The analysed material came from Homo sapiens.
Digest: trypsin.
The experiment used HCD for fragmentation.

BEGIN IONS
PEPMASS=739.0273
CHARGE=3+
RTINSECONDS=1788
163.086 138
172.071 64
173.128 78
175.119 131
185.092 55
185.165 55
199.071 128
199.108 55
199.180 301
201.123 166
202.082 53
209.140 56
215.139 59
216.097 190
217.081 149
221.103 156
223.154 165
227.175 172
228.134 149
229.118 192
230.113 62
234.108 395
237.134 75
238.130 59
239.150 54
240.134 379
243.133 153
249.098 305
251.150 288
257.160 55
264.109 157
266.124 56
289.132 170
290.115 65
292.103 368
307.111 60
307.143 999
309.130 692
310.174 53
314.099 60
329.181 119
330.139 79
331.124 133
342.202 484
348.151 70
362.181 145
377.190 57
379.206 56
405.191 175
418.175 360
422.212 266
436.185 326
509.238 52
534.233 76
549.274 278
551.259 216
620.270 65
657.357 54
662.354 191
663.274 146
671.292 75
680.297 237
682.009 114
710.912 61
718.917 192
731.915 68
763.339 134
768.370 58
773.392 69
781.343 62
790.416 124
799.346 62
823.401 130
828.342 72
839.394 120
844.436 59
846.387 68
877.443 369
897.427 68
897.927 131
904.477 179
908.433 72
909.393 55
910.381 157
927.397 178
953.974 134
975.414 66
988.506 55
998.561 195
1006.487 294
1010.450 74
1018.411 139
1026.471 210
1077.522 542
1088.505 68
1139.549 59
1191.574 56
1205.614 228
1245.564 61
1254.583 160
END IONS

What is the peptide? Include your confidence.
1. [Carbamyl]-QHLEETTQKAESQLLEC[Carbamidomethyl]K - confident

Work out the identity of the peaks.
y2 307.143 | y3 436.185 | y4 549.274 | y5 662.354 | y6 790.416 | y7 877.443 | y8 1006.487 | y9 1077.522 | y10 1205.614 | y15^2 897.427 | y16^2 953.974 | b1 172.071 | b2 309.130 | b3 422.212 | b4 551.259 | b5 680.297 | b6 781.343 | b8 1010.450 | y2-H2O 289.132 | y2-NH3 290.115 | y3-H2O 418.175 | y6-NH3 773.392 | b2-NH3 292.103 | b3-NH3 405.191 | b4-NH3 534.233 | b5-NH3 663.274 | b6-H2O 763.339 | b10-H2O 1191.574 | b17-NH3^2 1026.471 | int. ES-H2O 199.071 | int. LL-CO 199.180 | int. LE-CO 215.139 | int. SQ 216.097 | int. ES 217.081 | int. HL-CO 223.154 | int. LL 227.175 | int. TQ 230.113 | int. LE 243.133 | int. HL 251.150 | int. QK 257.160 | int. KAE 329.181 | int. HLEE 509.238 | y15^2 isotope 897.927

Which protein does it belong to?
Nucleoprotein TPR (TPR, P12270), residues 1111 to 1128.

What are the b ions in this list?
b1, b2, b3, b4, b5, b6 and b8.